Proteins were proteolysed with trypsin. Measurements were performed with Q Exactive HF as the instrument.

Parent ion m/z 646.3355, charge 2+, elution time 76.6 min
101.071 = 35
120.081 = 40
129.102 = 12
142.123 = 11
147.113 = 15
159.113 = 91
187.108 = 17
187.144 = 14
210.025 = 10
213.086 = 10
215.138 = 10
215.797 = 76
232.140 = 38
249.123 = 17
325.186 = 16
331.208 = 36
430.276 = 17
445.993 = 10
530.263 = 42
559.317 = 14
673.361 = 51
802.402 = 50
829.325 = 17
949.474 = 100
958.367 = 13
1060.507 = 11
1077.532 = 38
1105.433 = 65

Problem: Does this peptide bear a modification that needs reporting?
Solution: No, there is none to report.

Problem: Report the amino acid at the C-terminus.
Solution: The residue is arginine (R).

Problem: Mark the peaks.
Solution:
y2 +GR: 232.14
y3 +V: 331.21
y4 +V: 430.28
y5 +E: 559.32
y6 +N: 673.36
y7 +E: 802.40
y8 +F: 949.47
y9 +Q: 1077.53
b2 +LT: 215.14
y9-NH3: 1060.51
y9-H2O²⁺: 530.26
b3-H2O: 325.19
a2: 187.14
imm Q: 101.07
imm F: 120.08

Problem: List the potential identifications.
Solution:
#1 LTQFENEVVGR (prob. 99%)

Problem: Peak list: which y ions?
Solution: y2, y3, y4, y5, y6, y7, y8 and y9.

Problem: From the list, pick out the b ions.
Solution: b2.

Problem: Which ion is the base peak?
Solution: m/z 949.474 is labelled y8, which refers to the last 8 residues (FENEVVGR), charge 1+.

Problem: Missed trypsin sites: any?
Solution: None present.